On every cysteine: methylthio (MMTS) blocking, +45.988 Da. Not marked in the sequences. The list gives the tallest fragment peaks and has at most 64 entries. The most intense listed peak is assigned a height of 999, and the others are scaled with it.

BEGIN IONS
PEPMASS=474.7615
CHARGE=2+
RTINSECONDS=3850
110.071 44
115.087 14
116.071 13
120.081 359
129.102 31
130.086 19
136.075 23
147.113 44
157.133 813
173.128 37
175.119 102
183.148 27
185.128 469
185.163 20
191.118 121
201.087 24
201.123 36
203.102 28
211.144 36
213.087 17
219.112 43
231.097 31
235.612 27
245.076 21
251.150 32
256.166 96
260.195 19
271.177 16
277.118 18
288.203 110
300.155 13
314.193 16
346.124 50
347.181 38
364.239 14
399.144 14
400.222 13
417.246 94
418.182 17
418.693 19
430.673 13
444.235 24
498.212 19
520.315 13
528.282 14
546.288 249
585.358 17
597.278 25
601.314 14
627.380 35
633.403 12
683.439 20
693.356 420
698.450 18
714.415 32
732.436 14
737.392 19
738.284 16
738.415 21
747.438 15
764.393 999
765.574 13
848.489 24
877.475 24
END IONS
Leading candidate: ALAFEELR (confidence 99%)
Modified residues: none | Molecular formula: C43H69N11O13 | Calculated monoisotopic mass: 947.5076 Da | Intensity explained: 79% | Cleavages seen: 7 of 7 | Observed mass: 947.508 Da
Identified fragments: {"120.081": "imm F", "157.133": "a2", "175.119": "y1", "185.128": "b2", "191.118": "int(AF-CO)", "219.112": "int(AF)", "256.166": "b3", "271.177": "y2-NH3", "277.118": "int(FE)", "288.203": "y2", "347.181": "y5 2+", "400.222": "y3-NH3", "417.246": "y3", "528.282": "y4-H2O", "546.288": "y4", "693.356": "y5", "764.393": "y6", "877.475": "y7"}

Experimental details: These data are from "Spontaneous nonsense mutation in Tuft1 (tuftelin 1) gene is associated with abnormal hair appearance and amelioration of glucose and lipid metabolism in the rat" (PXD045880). Sample: Rattus norvegicus. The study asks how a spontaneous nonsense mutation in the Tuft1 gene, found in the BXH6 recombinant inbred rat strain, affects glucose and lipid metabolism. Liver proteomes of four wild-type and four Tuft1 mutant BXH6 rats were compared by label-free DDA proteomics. Recorded for this sample: strain: BXH6 recombinant inbred; material: liver; genotype: wild type. Protein digestion was performed with trypsin. Data were collected with HCD fragmentation on Orbitrap Exploris 480.